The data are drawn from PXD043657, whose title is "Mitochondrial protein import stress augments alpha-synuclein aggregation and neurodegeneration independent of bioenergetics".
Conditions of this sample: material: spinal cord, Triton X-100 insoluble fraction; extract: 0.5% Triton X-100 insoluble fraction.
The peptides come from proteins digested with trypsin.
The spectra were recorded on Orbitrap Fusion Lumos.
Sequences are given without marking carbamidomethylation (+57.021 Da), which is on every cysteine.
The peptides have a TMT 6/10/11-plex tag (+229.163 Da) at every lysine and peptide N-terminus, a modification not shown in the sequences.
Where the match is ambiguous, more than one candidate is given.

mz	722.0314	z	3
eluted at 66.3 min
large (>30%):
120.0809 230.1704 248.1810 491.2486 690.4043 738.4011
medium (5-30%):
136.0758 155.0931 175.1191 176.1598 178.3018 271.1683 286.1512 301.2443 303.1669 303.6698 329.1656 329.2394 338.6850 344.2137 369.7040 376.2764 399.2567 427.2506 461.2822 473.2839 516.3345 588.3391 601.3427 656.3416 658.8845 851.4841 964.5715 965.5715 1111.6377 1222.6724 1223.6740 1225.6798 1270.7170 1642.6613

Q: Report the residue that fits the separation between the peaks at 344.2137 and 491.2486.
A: Taking the difference yields 147.0349, in agreement with methionine (M) with oxidation, residue mass 147.0354.

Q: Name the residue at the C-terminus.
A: R (arginine).

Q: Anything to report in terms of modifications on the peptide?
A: Affirmative: oxidation on M3 and oxidation on M6.

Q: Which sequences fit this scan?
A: GGM(ox)PCM(ox)GTFLLHQGIQR (high)

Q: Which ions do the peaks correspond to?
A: 175.1191 = y1; 473.2839 = y4; 601.3427 = y5; 738.4011 = y6; 369.7040 = y6 2+; 851.4841 = y7; 964.5715 = y8; 1111.6377 = y9; 344.2137 = b2; 491.2486 = b3; 286.1512 = y2-NH3; 427.2506 = b3-CH4SO; 120.0809 = imm(F); 230.1704 = whole tag; 965.5715 = y8 isotope

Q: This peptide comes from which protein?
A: plus-end-directed kinesin ATPase (Kif1a, A0A087WQE8), residues 1260 to 1276.

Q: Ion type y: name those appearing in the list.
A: y1, y4, y5, y6, y7, y8 and y9.

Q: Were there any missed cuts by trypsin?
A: The peptide contains none.

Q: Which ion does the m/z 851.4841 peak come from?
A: m/z 851.4841 = y7; the last 7 residues (LHQGIQR), charge 1+.